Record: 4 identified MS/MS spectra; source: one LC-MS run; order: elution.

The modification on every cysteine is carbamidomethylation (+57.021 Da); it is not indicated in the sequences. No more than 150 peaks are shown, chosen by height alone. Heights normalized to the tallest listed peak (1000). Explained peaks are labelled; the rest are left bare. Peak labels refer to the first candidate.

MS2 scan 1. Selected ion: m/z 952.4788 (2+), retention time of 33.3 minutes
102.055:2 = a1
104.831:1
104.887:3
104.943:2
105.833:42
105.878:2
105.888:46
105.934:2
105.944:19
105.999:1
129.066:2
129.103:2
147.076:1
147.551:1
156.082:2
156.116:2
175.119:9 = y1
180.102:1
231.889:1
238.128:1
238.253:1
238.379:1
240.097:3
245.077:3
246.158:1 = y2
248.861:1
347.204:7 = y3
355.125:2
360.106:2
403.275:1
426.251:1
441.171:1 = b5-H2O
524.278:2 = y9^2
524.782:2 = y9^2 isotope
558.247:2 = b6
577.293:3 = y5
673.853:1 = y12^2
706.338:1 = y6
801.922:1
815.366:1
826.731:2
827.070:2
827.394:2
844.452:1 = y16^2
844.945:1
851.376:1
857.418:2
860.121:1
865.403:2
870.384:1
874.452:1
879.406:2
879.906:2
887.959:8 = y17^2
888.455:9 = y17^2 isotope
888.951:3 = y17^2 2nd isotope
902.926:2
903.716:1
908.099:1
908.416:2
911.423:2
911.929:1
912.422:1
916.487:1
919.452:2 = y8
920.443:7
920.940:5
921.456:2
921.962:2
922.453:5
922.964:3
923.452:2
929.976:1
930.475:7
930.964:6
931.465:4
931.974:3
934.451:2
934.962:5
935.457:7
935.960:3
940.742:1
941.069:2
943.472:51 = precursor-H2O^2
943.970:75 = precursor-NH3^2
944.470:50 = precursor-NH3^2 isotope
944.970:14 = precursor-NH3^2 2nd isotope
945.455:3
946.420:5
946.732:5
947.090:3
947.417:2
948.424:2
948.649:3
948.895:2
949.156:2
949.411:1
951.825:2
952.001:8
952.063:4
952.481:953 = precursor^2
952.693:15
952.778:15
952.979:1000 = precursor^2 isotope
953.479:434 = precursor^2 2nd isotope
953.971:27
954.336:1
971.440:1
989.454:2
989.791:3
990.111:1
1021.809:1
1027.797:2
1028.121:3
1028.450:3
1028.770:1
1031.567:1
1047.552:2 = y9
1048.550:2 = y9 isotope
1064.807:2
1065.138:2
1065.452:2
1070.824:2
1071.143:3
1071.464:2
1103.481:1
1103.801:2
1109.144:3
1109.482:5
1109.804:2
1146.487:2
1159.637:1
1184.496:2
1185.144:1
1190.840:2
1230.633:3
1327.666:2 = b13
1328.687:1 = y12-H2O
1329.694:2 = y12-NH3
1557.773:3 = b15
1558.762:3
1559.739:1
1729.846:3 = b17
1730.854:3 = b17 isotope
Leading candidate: ESGGQVVAEKGRETETAR
Match confidence: secure
Modifications: none
Calculated mass: 1902.9395 Da
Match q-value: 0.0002

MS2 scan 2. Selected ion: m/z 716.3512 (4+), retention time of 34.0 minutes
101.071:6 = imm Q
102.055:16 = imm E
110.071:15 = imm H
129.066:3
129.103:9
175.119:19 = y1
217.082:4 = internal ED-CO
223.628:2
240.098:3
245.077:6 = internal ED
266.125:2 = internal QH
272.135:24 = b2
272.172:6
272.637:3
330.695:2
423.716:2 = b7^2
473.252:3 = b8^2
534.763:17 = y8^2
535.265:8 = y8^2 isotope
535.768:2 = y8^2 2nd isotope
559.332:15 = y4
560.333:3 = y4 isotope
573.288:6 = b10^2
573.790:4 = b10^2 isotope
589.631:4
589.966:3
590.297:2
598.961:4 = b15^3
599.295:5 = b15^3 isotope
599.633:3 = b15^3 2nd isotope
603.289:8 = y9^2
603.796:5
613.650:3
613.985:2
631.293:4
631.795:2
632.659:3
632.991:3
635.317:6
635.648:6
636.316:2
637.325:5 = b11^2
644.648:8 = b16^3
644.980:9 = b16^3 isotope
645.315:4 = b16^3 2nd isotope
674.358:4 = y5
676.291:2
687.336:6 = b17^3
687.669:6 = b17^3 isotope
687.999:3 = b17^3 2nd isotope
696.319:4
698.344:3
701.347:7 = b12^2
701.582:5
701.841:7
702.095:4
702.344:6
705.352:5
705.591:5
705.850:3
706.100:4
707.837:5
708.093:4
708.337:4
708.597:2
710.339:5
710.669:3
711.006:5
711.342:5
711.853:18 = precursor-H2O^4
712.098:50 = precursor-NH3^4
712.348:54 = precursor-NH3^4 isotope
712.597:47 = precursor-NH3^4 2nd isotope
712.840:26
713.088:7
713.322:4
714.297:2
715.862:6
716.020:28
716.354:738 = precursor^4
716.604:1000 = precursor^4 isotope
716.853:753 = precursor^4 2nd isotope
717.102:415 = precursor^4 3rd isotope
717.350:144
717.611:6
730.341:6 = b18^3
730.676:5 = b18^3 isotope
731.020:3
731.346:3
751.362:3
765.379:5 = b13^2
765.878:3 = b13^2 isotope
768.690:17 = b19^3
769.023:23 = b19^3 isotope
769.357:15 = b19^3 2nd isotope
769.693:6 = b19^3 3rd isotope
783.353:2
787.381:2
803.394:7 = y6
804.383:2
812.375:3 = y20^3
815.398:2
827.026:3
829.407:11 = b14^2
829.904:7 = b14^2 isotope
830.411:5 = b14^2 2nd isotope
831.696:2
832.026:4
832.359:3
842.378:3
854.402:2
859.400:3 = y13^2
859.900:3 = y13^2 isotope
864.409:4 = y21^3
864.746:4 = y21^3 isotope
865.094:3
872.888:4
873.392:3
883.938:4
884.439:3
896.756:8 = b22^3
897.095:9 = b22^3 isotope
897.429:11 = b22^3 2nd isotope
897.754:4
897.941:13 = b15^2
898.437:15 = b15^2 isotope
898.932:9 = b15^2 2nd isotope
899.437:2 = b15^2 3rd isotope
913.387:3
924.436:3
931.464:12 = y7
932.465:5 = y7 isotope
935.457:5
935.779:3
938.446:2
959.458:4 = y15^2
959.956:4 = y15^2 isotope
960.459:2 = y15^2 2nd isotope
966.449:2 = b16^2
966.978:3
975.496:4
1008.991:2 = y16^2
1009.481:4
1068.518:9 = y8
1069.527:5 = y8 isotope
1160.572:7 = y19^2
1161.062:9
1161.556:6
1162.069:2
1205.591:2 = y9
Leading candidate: RDRDFGVVAEQQQQHHQEDQQKR
Match confidence: secure
Modifications: none
Calculated mass: 2861.3666 Da
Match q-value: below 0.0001

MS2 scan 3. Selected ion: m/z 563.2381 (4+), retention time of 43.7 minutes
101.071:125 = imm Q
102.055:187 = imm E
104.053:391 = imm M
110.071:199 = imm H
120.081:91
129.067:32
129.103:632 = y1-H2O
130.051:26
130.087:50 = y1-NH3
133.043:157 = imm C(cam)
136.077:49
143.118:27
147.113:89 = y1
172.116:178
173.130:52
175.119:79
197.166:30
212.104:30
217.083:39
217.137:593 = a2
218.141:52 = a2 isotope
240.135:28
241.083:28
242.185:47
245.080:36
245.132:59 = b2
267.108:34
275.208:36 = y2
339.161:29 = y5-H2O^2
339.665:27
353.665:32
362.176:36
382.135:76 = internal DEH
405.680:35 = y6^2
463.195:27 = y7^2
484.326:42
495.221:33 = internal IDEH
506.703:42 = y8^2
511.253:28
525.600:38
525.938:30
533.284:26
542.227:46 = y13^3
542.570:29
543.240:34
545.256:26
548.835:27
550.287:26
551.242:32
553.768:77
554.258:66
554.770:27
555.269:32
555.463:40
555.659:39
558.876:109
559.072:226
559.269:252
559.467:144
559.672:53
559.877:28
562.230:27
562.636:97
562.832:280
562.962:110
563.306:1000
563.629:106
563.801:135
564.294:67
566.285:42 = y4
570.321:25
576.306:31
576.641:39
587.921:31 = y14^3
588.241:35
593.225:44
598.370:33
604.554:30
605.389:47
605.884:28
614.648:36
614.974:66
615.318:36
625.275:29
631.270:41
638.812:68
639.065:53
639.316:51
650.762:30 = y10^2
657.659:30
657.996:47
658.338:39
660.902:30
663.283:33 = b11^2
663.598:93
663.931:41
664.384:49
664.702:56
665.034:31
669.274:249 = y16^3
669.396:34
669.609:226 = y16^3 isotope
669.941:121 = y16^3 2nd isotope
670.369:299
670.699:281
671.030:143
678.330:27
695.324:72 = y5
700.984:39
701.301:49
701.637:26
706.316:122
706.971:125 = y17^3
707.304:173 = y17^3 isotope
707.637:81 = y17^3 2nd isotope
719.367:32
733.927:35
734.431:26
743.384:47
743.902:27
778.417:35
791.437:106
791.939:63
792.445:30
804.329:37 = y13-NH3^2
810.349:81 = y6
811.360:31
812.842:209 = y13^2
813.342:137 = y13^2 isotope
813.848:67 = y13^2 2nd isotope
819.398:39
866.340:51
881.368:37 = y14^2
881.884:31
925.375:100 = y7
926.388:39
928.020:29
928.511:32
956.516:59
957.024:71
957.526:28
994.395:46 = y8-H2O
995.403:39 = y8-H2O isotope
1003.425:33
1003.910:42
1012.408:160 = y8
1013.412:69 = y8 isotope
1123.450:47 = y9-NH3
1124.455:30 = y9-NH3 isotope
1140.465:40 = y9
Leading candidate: MIDEHPNLCQSDDECMKK
Match confidence: secure
Modifications: only the fixed ones
Calculated mass: 2248.9221 Da
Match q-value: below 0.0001

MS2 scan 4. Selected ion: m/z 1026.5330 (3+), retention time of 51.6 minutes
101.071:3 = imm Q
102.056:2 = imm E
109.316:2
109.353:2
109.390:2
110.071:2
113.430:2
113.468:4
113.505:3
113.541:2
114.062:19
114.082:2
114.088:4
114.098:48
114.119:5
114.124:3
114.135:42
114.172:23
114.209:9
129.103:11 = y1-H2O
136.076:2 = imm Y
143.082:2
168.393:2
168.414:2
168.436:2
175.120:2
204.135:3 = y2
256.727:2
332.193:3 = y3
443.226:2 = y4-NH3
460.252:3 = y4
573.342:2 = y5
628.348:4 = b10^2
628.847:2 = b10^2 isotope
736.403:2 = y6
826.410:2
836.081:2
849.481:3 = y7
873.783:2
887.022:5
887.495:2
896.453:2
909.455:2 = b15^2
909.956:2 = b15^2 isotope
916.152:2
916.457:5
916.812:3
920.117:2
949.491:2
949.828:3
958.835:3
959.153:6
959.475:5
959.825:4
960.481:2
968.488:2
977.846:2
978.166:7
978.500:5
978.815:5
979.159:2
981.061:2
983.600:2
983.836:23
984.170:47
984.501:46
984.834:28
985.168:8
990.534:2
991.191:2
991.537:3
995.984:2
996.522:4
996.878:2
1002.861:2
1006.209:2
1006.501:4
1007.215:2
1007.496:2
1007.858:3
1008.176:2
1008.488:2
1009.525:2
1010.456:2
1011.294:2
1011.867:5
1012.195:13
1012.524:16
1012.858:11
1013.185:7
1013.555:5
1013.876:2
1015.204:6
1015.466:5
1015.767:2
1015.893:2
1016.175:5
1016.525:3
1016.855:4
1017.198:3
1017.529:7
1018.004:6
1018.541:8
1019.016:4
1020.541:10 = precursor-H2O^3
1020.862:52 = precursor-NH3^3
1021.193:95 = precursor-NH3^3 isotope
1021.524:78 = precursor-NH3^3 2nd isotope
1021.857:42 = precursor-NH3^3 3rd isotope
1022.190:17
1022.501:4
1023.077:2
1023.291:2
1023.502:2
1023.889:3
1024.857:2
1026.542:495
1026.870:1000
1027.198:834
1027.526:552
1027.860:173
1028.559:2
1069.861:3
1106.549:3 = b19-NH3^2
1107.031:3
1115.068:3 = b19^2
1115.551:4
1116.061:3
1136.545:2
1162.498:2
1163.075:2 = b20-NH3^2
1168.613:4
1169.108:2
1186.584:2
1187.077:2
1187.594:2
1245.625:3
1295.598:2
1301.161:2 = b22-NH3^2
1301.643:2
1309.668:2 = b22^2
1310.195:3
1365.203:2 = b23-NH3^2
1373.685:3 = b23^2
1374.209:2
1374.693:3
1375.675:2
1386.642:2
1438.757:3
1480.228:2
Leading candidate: CTLNRNALRRPSYTNGPQEIYIQQGK
Match confidence: probable
Modifications: only the fixed ones
Calculated mass: 3076.5625 Da
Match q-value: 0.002

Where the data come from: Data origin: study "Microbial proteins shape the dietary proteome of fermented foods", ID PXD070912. Sample details: material: tempeh; extract: SDS lysate, S-Trap tryptic peptides. Digestion protease: trypsin. Which instrument and fragmentation? Orbitrap Exploris 480 and HCD.